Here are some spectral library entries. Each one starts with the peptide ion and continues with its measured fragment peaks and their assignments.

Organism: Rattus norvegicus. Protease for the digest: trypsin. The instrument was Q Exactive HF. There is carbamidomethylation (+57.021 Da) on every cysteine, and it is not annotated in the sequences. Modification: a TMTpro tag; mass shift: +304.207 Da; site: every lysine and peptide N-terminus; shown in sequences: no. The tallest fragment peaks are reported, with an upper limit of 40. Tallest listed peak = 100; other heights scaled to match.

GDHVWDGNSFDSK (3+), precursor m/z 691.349
{110.071, 22} <imm H>
{120.081, 3} <imm F>
{136.076, 3}
{159.092, 15} <imm W>
{230.170, 6}
{231.098, 5}
{260.106, 3}
{305.214, 5} <cleaved tag>
{359.156, 18}
{388.288, 4}
{451.320, 22} <y1>
{477.263, 33} <b2>
{490.196, 7}
{538.352, 26} <y2>
{562.351, 5}
{579.379, 17}
{586.327, 28} <a3>
{614.322, 100} <b3>
{653.379, 26} <y3>
{685.395, 4} <a4>
{713.390, 40} <b4>
{779.494, 29}
{800.447, 15} <y4>
{887.480, 11} <y5>
{892.578, 9}
{899.470, 7} <b5>
{1001.522, 3} <y6>
{1014.496, 19} <b6>
{1023.619, 3}
{1058.544, 9} <y7>
{1071.517, 11} <b7>
{1140.541, 4}
{1173.570, 8} <y8>
{1185.559, 8} <b8>
{1225.651, 7}
{1254.581, 6} <b9-H2O>
{1272.592, 5} <b9>
{1359.652, 4} <y9>
{1368.780, 9}
{1381.764, 13}
Estimated confidence: high, 99%